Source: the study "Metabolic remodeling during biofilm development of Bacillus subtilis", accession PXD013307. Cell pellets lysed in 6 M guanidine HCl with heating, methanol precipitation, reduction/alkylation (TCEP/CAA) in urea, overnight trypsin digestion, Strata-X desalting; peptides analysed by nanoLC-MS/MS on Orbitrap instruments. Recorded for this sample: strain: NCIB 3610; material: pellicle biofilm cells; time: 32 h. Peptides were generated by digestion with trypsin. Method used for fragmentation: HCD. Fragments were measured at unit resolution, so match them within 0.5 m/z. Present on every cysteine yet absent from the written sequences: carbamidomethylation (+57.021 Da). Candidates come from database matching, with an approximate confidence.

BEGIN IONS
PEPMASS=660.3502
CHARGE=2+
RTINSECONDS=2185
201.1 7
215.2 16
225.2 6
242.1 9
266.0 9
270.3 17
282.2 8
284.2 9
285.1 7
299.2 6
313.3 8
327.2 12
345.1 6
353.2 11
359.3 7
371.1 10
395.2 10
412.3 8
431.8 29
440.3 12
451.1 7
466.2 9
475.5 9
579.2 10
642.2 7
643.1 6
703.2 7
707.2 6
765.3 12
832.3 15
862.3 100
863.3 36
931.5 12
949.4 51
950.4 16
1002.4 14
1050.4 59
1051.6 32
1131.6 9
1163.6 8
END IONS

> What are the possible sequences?
GVITSPSVQFER
Estimated confidence: firm, 99%

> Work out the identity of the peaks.
242.1 [a3]; 270.3 [b3]; 353.2 [b4-H2O]; 371.1 [b4]; 431.8 [y7^2]; 440.3 [b5-H2O]; 451.1 [y3]; 466.2 [y8-H2O^2]; 475.5 [y8^2]; 579.2 [y4]; 642.2 [b7]; 765.3 [y6]; 862.3 [y7]; 863.3 [y7 iso1]; 931.5 [y8-H2O]; 949.4 [y8]; 950.4 [y8 iso1]; 1050.4 [y9]; 1051.6 [y9 iso1]; 1163.6 [y10]